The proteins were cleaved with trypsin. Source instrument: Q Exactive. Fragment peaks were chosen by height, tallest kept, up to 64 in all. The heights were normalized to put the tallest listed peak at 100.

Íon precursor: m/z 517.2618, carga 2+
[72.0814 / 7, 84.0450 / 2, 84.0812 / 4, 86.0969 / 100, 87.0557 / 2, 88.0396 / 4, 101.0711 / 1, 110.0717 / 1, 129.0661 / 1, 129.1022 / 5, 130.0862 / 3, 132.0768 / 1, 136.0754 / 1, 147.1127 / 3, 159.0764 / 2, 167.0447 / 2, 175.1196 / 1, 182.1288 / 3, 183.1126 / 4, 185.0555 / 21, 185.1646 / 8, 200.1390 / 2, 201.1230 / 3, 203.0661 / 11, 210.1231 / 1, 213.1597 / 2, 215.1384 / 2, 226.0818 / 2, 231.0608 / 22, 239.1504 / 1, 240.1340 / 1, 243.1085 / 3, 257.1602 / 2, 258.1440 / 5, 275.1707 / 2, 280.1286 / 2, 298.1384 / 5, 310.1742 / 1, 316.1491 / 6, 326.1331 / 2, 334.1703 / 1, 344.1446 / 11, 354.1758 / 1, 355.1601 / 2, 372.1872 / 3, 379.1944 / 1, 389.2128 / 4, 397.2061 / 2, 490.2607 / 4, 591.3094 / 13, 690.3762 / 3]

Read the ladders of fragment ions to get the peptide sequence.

The precursor is at m/z 517.2618, its charge is 2+, and its neutral mass is 1032.509 Da.

Stepping through the y ions from the C-terminus, beginning from water plus a proton (19.018):
y1 147.1127: +128.0949 = K
y2 275.1707: +128.0580 = Q
y3 389.2128: +114.0421 = N
y4 490.2607: +101.0479 = T
y5 591.3094: +101.0487 = T
y6 690.3762: +99.0668 = V
Delta (MH+ - last y): 343.14 = residues not identified by this step

b series | from N-terminus | start H+ (1.007):
b2 231.0608: +230.0535 = maybe D + D
b3 344.1446: +113.0838 = L/I

Combined: <230.0535>LVTTNQK. These steps give only the mass of each gap. L stands for leucine or isoleucine, which have the same mass.

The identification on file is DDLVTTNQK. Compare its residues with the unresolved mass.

Gap 230.0535 -> DD (230.054)
Total: 1032.509 Da calculated, 1032.509 Da from the precursor.

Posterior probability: 99%
Fragment ions:
147.1127 → y1
275.1707 → y2
389.2128 → y3
490.2607 → y4
591.3094 → y5
690.3762 → y6
231.0608 → b2
344.1446 → b3
129.1022 → y1-H2O
130.0862 → y1-NH3
257.1602 → y2-H2O
258.1440 → y2-NH3
372.1872 → y3-NH3
326.1331 → b3-H2O
88.0396 → a1
203.0661 → a2
316.1491 → a3
183.1126 → int VT-H2O
185.1646 → int LV-CO
201.1230 → int VT
213.1597 → int LV
243.1085 → int NQ
72.0814 → immonium V
84.0450 → immonium Q-NH3
84.0812 → immonium K-NH3
86.0969 → immonium L/I
87.0557 → immonium N
101.0711 → immonium Q